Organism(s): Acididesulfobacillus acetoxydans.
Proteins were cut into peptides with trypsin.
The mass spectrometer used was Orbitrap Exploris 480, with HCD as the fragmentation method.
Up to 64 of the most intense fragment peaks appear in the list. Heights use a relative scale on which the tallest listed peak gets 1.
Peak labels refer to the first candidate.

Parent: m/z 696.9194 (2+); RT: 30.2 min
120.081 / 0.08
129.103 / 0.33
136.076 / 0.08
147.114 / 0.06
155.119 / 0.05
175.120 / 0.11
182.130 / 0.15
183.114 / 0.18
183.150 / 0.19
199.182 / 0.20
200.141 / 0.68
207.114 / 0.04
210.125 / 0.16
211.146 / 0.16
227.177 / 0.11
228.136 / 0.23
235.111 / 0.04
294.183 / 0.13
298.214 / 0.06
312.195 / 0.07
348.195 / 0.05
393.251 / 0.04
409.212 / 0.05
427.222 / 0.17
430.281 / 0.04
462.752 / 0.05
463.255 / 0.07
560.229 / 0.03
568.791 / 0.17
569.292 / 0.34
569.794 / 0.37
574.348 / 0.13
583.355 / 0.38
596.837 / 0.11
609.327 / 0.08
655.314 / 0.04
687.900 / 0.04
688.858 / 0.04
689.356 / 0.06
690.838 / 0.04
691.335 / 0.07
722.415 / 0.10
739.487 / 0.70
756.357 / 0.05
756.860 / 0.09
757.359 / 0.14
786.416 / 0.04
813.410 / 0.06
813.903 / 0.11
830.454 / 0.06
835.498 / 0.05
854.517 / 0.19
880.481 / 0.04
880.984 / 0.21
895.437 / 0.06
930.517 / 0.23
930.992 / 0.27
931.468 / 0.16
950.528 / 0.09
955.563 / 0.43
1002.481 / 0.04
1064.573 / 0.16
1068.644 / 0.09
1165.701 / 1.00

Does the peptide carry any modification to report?
Nope.

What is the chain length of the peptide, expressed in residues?
It contains 13 residues.

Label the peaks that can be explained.
175.120 [y1], 430.281 [y4], 739.487 [y7], 854.517 [y8], 955.563 [y9], 1068.644 [y10], 1165.701 [y11], 583.355 [y11++], 228.136 [b2], 574.348 [y11-H2O++], 210.125 [b2-H2O], 200.141 [a2], 183.150 [internal-PL-CO], 199.182 [internal-LL-CO], 211.146 [internal-PL], 227.177 [internal-LL], 298.214 [internal-LLA], 312.195 [internal-PLT], 427.222 [internal-PLTD]

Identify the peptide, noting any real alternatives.
QVPLTDPVLLAAR
Est. probability: 99%
Likely co-fragmented peptide: SDKNDILSEVFK [z=2] - 147.114 [y1], 294.183 [y2], 393.251 [y3], 609.327 [y5], 722.415 [y6], 835.498 [y7], 950.528 [y8], 1002.481 [b9], 1064.573 [y9]